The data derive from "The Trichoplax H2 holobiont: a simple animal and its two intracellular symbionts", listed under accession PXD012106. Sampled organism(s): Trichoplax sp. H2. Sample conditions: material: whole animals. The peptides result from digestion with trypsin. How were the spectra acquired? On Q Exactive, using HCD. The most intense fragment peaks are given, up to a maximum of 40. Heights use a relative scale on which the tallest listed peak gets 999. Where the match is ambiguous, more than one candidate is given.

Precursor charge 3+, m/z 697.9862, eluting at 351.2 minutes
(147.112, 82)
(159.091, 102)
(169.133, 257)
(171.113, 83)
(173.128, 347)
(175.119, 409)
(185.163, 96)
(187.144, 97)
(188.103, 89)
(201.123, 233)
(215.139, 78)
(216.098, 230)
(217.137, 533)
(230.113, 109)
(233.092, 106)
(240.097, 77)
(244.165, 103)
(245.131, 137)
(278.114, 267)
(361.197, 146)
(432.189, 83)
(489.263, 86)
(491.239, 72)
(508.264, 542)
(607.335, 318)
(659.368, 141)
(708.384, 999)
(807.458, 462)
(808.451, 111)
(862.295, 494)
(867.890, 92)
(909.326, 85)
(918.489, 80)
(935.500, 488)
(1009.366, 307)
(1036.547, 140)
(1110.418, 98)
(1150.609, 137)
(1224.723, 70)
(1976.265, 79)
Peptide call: YNTADDDNFTQVTVFWR (99%)
Mods: none
Error: +1.6 ppm
Cleavages seen: 10 of 16
Protein: Catalase (TRIADDRAFT_63434, B3SC13)
Measured neutral mass: 2090.937 Da
Fragment ions: 175.119 (y_1), 361.197 (y_2), 508.264 (y_3), 607.335 (y_4), 708.384 (y_5), 807.458 (y_6), 935.500 (y_7), 1036.547 (y_8), 278.114 (b_2), 909.326 (b_8), 491.239 (y_3-NH3), 918.489 (y_7-NH3), 432.189 (b_4-H2O), 173.128 (VT-CO internal), 188.103 (NT-CO internal), 201.123 (VT internal), 216.098 (NT internal), 230.113 (TQ internal), 159.091 (W immonium)